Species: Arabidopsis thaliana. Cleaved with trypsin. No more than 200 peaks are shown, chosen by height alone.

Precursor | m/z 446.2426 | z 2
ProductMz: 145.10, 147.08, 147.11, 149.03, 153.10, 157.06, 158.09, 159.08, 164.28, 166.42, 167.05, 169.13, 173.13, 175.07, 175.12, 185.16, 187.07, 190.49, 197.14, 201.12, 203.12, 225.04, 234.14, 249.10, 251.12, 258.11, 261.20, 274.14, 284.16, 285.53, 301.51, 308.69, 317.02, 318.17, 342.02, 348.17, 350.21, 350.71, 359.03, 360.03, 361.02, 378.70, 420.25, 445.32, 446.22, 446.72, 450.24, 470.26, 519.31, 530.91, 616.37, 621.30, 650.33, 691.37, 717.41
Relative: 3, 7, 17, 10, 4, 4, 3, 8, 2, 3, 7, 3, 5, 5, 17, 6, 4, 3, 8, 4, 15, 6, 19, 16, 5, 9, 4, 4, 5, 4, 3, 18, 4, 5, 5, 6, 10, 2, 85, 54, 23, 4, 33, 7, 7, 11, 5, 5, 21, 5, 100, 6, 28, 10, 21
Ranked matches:
1. SSTPVSVSK - near certain, 99%
Modifications: none
Calculated monoisotopic mass: 890.4709 Da
Backbone bonds with an ion: 6 of 8
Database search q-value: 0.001
Assignments: 147.08 = a2 | 147.11 = y1 | 157.06 = b2-H2O | 175.07 = b2 | 234.14 = y2 | 258.11 = b3-H2O | 274.14 = int. SVS | 284.16 = int. PVS | 308.69 = y6 2+ | 350.21 = y7-H2O 2+ | 350.71 = y7-H2O 2+ isotope | 420.25 = y4 | 519.31 = y5 | 616.37 = y6 | 717.41 = y7